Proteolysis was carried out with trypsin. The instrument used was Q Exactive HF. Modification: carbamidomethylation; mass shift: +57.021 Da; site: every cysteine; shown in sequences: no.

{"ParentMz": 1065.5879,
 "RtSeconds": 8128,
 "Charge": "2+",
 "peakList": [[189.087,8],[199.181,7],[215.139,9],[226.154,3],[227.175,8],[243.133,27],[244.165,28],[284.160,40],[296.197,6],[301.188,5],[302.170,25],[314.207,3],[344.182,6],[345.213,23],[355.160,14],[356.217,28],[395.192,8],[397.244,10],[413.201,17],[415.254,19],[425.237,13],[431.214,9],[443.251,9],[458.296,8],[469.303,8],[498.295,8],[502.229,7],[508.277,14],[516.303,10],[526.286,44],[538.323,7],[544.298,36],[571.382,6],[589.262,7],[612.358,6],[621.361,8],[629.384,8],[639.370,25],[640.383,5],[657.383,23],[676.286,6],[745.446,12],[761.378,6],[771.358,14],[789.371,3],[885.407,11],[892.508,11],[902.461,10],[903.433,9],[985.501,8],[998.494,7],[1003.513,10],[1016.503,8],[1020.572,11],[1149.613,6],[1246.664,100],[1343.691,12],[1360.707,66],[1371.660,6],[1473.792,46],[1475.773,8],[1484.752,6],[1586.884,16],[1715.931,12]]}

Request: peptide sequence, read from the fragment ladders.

The precursor sits at m/z 1065.5879 with charge 2+, so the neutral mass is 2129.161 Da.

Start at 19.018 (water plus a proton) and follow the y series from the C-terminus:
y2 244.165: +225.147 = maybe K + P; order not shown
y3 345.213: +101.048 = T
y4 458.296: +113.083 = L/I
y5 571.382: +113.086 = L/I
y7 745.446: +174.064 = perhaps S + S
y8 892.508: +147.062 = F
y9 1020.572: +128.064 = Q
y10 1149.613: +129.041 = E
y11 1246.664: +97.051 = P
y12 1360.707: +114.043 = N
y13 1473.792: +113.085 = L/I
y14 1586.884: +113.092 = L/I
y15 1715.931: +129.047 = E
What remains between the final y ion and the whole peptide (MH+)? 414.24 = a stretch that the mass alone does not identify

b ladder from the N-terminus, baseline proton = 1.007:
b2 189.087: +188.080 = maybe G + M, or S + T; order not shown
b3 302.170: +113.083 = L/I
b4 415.254: +113.084 = L/I
b5 544.298: +129.044 = E
b6 657.383: +113.085 = L/I

What the steps support is [gap 188.080]LLELLNPEQF[gap 174.064]LLT[gap 225.147]; they leave the rest open. Each L may be isoleucine.

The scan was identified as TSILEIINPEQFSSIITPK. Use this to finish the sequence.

The gap of 188.080 is TS, calculated 188.080.
The gap of 174.064 is SS, calculated 174.064.
The gap of 225.147 is PK, calculated 225.148.
Calculated mass 2129.162 Da; observed 2129.161 Da.

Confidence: very strong
Peak labels:
* 189.087 = b2
* 199.181 = internal-IL-CO
* 215.139 = internal-IT
* 226.154 = y2-H2O
* 227.175 = internal-IL
* 243.133 = internal-LE
* 244.165 = y2
* 284.160 = b3-H2O
* 296.197 = internal-SIL-H2O
* 302.170 = b3
* 314.207 = internal-SIL
* 345.213 = y3
* 355.160 = internal-PEQ
* 356.217 = internal-ILE
* 397.244 = b4-H2O
* 415.254 = b4
* 443.251 = internal-SILE
* 458.296 = y4
* 469.303 = internal-ILEI
* 502.229 = internal-PEQF
* 516.303 = a5
* 526.286 = b5-H2O
* 544.298 = b5
* 571.382 = y5
* 589.262 = internal-PEQFS
* 629.384 = a6
* 639.370 = b6-H2O
* 657.383 = b6
* 745.446 = y7
* 892.508 = y8
* 1020.572 = y9
* 1149.613 = y10
* 1246.664 = y11
* 1343.691 = y12-NH3
* 1360.707 = y12
* 1473.792 = y13
* 1586.884 = y14
* 1715.931 = y15